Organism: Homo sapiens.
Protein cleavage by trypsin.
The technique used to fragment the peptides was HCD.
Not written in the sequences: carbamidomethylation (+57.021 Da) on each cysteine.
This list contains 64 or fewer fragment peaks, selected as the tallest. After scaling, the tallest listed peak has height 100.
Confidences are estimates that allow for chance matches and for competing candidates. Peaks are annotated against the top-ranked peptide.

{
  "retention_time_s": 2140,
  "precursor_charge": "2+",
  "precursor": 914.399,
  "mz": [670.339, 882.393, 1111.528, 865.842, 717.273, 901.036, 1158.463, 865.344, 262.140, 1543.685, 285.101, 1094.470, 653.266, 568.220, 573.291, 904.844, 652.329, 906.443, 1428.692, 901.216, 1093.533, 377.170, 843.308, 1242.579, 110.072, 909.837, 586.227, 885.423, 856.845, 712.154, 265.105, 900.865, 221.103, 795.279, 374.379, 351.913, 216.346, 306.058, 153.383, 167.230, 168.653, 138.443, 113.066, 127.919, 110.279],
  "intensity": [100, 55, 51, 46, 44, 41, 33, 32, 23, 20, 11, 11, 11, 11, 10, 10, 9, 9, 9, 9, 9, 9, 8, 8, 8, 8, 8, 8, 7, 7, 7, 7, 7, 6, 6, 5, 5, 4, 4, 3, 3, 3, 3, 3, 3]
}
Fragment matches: immonium H 110.072, b2-CH4SO 221.103, y2 262.140, b2 285.101, y3 377.170, b5-H2O 568.220, y5 573.291, b5 586.227, y6-H2O 652.329, y6 670.339, b6 717.273, y10-H2O 1093.533, y10 1111.528, b10 1158.463, y11 1242.579, y13 1428.692, y14 1543.685
Proposed peptide: HM[+15.9949]DSVMPSQEPPVDDK [high]
Mods: oxidation on M2
Share of listed intensity explained: 53%
Bond coverage: 8 of 15
From protein: Protein kinase C zeta type (PRKCZ, Q05513)
Location: 183-198
Observed mass: 1826.783 Da
Residues the ladder does not order: H1-M2, S4-V5, P7-E10, P12-V13, D15-K16